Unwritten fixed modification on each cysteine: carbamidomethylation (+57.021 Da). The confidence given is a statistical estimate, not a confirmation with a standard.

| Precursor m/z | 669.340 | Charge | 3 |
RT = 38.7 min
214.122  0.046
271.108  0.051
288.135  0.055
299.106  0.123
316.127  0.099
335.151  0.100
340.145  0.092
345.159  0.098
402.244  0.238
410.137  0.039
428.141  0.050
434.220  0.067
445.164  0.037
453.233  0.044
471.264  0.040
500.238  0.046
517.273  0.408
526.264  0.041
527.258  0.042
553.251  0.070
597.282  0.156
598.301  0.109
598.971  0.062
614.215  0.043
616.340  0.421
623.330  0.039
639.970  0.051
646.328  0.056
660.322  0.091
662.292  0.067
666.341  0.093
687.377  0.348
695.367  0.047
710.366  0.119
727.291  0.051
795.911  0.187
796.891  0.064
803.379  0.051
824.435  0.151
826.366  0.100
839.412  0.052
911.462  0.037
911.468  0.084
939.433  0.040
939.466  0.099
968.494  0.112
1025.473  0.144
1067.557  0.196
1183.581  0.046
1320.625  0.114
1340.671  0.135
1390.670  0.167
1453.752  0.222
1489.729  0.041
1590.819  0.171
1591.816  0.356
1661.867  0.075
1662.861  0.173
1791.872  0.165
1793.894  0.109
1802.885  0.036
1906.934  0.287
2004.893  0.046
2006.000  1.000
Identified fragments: y4 (402.244) | y5 (517.273) | y6 (616.340) | y7 (687.377) | y8 (824.435) | y9 (911.468) | y10 (968.494) | y11 (1067.557) | y13 (1340.671) | y14 (1453.752) | y15 (1590.819) | y15++ (795.911) | y16 (1661.867) | y17+++ (598.301) | y18 (1906.934) | b2 (214.122) | b3 (345.159) | b5 (553.251) | b6 (666.341) | b7 (826.366) | b8 (939.466) | b12++ (660.322) | b13 (1390.670) | b14 (1489.729) | y5-NH3 (500.238) | a8 (911.462) | precursor (2006.000) | int(MAH) (340.145)
Suggested sequence: VNMAHLCIVGSHAVN(deam)GVAR (confidence 0.99)
Explained intensity: 64%
Bonds covered: 15 of 18
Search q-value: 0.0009
Neutral mass: 2004.998 Da
Order not fixed by the main ion series: G16-R19

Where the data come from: Protease: trypsin. Which instrument? timsTOF Pro.